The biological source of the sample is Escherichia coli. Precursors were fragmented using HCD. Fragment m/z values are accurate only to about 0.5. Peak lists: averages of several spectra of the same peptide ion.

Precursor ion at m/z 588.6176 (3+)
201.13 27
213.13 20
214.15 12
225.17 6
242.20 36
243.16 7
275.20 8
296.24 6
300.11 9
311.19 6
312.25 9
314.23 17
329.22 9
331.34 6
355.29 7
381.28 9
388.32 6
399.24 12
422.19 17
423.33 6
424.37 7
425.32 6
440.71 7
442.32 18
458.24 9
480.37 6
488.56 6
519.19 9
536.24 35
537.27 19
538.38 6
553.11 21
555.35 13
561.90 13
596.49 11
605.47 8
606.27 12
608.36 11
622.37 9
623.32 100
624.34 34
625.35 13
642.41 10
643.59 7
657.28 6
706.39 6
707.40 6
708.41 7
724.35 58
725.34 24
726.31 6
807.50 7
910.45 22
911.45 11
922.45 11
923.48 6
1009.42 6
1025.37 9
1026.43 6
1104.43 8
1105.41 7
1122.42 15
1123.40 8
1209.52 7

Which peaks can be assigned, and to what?
201.13 b2, 296.24 b3-H2O, 312.25 y5²⁺, 314.23 b3, 422.19 y3, 423.33 y3+i, 424.37 b4-H2O, 442.32 b4, 519.19 y4-NH3, 536.24 y4, 555.35 b5, 561.90 y9²⁺, 596.49 y10-H2O²⁺, 605.47 y10²⁺, 623.32 y5, 624.34 y5+i, 642.41 b6, 724.35 y6, 725.34 y6+i, 910.45 y7, 911.45 y7+i, 1025.37 y8, 1026.43 y8+i, 1104.43 y9-H2O, 1122.42 y9, 1123.40 y9+i, 1209.52 y10

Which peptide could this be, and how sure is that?
SLLQLSPDWTSNSC(+57.02)R (0.99)

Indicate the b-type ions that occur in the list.
b2, b3, b4, b5 and b6.

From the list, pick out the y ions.
y3, y4, y5, y6, y7, y8, y9 and y10.

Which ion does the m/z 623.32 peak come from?
Assignment for m/z 623.32: y5, i.e. the last 5 residues (SNSCR), charge 1+.

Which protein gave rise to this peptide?
Colicin I receptor (cirA, P17315), residues 422 to 436.